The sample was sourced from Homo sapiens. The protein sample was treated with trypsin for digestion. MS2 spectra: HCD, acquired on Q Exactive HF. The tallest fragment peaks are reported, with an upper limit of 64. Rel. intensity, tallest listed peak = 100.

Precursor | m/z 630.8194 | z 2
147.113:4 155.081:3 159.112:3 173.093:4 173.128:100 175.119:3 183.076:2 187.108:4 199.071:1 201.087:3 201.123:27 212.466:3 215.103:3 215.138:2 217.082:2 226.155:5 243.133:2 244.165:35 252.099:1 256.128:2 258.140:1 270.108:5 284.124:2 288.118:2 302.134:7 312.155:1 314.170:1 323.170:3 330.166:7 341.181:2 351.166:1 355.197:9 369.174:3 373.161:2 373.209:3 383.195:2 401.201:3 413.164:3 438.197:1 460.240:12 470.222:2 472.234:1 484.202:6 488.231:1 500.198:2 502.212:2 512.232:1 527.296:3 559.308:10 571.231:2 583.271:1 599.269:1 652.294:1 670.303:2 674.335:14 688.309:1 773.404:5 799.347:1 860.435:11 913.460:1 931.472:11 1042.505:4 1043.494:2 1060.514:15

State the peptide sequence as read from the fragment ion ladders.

The precursor has m/z 630.8194 and charge 2+, which gives a neutral mass of 1259.624 Da.

Start at 19.018 (water plus a proton) and follow the y series from the C-terminus:
y1 147.113: +128.095 = K
y2 244.165: +97.052 = P
y3 373.209: +129.044 = E
y4 460.240: +87.031 = S
y5 559.308: +99.068 = V
y6 674.335: +115.027 = D
y7 773.404: +99.069 = V
y8 860.435: +87.031 = S
y9 931.472: +71.037 = A
y10 1060.514: +129.042 = E
What remains between the final y ion and the whole peptide (MH+)? 200.12 = a gap that may be L/I + S, or T + V (this step gives no order)

The b-ion series, read from the N-terminus, with a start of 1.007 (one proton):
b2 201.123: +200.116 = a gap that may be L/I + S, or T + V (this step gives no order)
b3 330.166: +129.043 = E
b4 401.201: +71.035 = A
b5 488.231: +87.030 = S

These steps get as far as {200.116}EASVDVSEPK, leaving the gaps open.

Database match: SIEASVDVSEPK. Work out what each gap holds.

200.116 = SI (calculated 200.116)
The peptide's calculated mass is 1259.625 Da.

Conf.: 99%
What each peak is:
| m/z | ion |
|---|---|
| 147.113 | y1 |
| 159.112 | SV-CO internal |
| 173.093 | EA-CO internal |
| 173.128 | a2 |
| 183.076 | EA-H2O internal |
| 187.108 | SV internal |
| 199.071 | SE-H2O internal |
| 201.087 | EA internal |
| 201.123 | b2 |
| 215.103 | VD internal |
| 215.138 | IE-CO internal |
| 217.082 | SE internal |
| 226.155 | y2-H2O |
| 243.133 | IE internal |
| 244.165 | y2 |
| 270.108 | EAS-H2O internal |
| 284.124 | SVD-H2O internal |
| 288.118 | EAS internal |
| 302.134 | SVD internal |
| 312.155 | b3-H2O |
| 314.170 | IEA internal |
| 330.166 | b3 |
| 355.197 | y3-H2O |
| 373.209 | y3 |
| 383.195 | b4-H2O |
| 401.201 | b4 |
| 460.240 | y4 |
| 470.222 | b5-H2O |
| 488.231 | b5 |
| 559.308 | y5 |
| 674.335 | y6 |
| 773.404 | y7 |
| 860.435 | y8 |
| 913.460 | y9-H2O |
| 931.472 | y9 |
| 1042.505 | y10-H2O |
| 1043.494 | y10-NH3 |
| 1060.514 | y10 |